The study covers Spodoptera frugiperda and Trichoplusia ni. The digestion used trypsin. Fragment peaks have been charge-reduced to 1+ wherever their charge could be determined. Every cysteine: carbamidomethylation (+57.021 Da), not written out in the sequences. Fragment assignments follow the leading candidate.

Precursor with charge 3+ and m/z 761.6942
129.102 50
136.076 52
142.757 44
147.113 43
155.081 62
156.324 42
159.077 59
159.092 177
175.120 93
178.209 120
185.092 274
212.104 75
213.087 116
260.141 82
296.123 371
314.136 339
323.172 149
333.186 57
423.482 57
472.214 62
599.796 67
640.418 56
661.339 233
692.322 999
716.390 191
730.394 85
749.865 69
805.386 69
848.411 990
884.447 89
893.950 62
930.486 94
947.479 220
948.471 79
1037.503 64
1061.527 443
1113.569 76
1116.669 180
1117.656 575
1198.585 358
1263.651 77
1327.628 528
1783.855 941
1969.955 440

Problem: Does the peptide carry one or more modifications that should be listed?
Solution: The answer is no.

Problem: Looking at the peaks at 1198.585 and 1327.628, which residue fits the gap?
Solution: Gap 129.043: glutamate (E), residue mass 129.043.

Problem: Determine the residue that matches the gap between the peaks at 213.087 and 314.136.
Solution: The step is 101.049; threonine (T) has residue mass 101.048 and matches it.

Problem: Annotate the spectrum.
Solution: 159.077 [internal-SA], 159.092 [W immonium], 175.120 [y1], 185.092 [a2], 213.087 [b2], 296.123 [b3-H2O], 314.136 [b3], 333.186 [y3], 599.796 [y11^2], 692.322 [y6], 848.411 [y8], 947.479 [y9], 1061.527 [y10], 1198.585 [y11], 1327.628 [y12], 1783.855 [y17], 1969.955 [y18]

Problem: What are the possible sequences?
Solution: DPTWSAQAVEHNVGVPMMGTR, probability 0.99